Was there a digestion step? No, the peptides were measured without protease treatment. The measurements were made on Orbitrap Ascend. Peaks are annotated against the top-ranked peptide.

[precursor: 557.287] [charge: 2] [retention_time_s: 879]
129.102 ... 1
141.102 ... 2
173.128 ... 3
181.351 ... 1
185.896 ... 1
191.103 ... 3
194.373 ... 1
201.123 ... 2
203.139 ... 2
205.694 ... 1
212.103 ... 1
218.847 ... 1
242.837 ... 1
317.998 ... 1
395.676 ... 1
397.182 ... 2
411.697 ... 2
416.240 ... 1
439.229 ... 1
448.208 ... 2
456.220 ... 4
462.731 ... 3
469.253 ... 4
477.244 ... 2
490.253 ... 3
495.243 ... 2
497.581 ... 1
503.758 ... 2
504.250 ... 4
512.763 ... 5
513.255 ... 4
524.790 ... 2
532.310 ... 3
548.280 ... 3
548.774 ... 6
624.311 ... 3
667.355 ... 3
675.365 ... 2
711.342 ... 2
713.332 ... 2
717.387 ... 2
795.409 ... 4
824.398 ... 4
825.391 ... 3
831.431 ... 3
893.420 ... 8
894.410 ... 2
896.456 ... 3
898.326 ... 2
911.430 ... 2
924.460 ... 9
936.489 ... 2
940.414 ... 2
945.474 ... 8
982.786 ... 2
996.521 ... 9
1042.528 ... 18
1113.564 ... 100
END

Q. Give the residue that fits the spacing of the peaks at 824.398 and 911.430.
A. The match is serine (S): gap 87.032, residue mass 87.032.

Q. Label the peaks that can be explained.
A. y(2) = 203.14; y(5) = 532.31; y(7) = 717.39; y(8) = 831.43; y(9) = 945.47; y(10) = 1042.53; b(4) = 397.18; b(8) = 824.40; b(9) = 911.43; b(9)++ = 456.22; b(10)++ = 512.76; y(10)-NH3++ = 513.26; b(9)-H2O = 893.42; b(9)-NH3 = 894.41; b(10)-H2O++ = 503.76; b(10)-NH3++ = 504.25; a(2) = 141.10; parent-H2O++ = 548.28; parent-NH3++ = 548.77; parent = 1113.56

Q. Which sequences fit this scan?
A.
- APNNGQNKSLA | 99%